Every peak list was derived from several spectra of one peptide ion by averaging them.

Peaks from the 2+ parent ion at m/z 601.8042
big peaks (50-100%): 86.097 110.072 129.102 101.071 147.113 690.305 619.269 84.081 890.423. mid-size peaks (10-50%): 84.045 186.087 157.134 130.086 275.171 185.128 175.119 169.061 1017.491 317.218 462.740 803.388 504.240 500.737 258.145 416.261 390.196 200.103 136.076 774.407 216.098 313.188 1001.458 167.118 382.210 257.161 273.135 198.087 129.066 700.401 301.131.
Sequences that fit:
#1 LAQSLAN[+0.9840]NDQK (85%)
#2 LAQSLANN[+0.9840]DQK (10%)
These differ only in where the modification sits.
PTMs: deamidation on N7; Elemental formula: C49H83N15O20; Monoisotopic mass: 1201.5939 Da; Bond coverage: 9 of 10; Protein: Siroheme synthase (cysG, P0AEA8); Species: Escherichia coli; Order not fixed by the main ion series: L1-A2
Fragment annotation for the leading candidate: 84.045 imm(Q-NH3); 84.081 imm(K-NH3); 86.097 imm(L/I); 101.071 imm(Q); 129.102 y1-H2O+; 130.086 y1-NH3+; 147.113 y1+; 157.134 a2+; 167.118 b2-H2O+; 185.128 b2+; 198.087 int(QS-H2O); 200.103 int(AQ); 216.098 int(QS); 257.161 y2-H2O+; 258.145 y2-NH3+; 275.171 y2+; 301.131 y5-H2O++; 313.188 b3+; 382.210 b4-H2O+; 390.196 y3+; 500.737 y9-H2O++; 504.240 y4+; 619.269 y5+; 690.305 y6+; 803.388 y7+; 890.423 y8+; 1001.458 y9-NH3+

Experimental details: Derived from Escherichia coli. The experiment used HCD for fragmentation.